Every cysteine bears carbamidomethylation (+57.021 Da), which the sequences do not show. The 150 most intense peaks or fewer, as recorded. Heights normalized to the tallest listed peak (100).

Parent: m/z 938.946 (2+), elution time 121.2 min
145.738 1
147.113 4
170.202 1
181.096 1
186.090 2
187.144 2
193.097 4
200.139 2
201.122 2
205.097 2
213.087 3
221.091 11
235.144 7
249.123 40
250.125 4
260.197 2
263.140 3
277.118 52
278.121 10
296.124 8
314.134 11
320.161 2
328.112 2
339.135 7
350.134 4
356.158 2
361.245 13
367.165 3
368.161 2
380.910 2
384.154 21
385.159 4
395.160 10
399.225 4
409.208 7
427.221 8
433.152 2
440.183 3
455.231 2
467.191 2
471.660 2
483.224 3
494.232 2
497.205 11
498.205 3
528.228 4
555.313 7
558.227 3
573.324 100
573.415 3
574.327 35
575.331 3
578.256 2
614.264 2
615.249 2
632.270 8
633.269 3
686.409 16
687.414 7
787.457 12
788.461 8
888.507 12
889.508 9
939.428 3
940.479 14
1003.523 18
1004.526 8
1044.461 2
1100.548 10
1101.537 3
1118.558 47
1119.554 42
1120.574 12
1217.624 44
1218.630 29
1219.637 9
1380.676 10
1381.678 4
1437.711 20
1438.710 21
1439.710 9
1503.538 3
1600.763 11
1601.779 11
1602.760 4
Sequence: FEYGYVDDTTLPDTIK, probability 0.99
Modified residues: none
Calculated monoisotopic mass: 1875.8778 Da
Share of listed intensity explained: 85%
Bond coverage: 13 of 15
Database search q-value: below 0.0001
Protein: Porin domain-containing protein (B9G79_03575, A0A1Z3N5L8)
Location: 219-234
Residues whose order the peaks leave open: F1-E2, P12-D13
Explained peaks: 147.113 [y1], 260.197 [y2], 361.245 [y3], 573.324 [y5], 686.409 [y6], 787.457 [y7], 888.507 [y8], 1003.523 [y9], 1118.558 [y10], 1217.624 [y11], 1380.676 [y12], 1437.711 [y13], 1600.763 [y14], 277.118 [b2], 440.183 [b3], 497.205 [b4], 555.313 [y5-H2O], 1100.548 [y10-H2O], 1101.537 [y10-NH3], 249.123 [a2], 193.097 [int YG-CO], 213.087 [int PD], 221.091 [int YG], 235.144 [int YV-CO], 263.140 [int YV], 296.124 [int PDT-H2O], 314.134 [int PDT], 320.161 [int GYV], 350.134 [int EYG], 384.154 [int YGY], 427.221 [int TLPD], 483.224 [int YGYV], 250.125 [a2 13C], 278.121 [b2 13C], 385.159 [int YGY 13C], 498.205 [b4 13C], 574.327 [y5 13C], 575.331 [y5 13C2], 687.414 [y6 13C], 788.461 [y7 13C], 889.508 [y8 13C], 1004.526 [y9 13C], 1119.554 [y10 13C], 1218.630 [y11 13C], 1219.637 [y11 13C2], 1381.678 [y12 13C], 1438.710 [y13 13C], 1439.710 [y13 13C2], 1601.779 [y14 13C]

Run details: The sample: organism: Bdellovibrio bacteriovorus; material: cells; extract: whole cell extract; method: Q Exactive, HCD, 120 min gradient. The peptides result from digestion with trypsin. For these spectra the fragmentation method was HCD.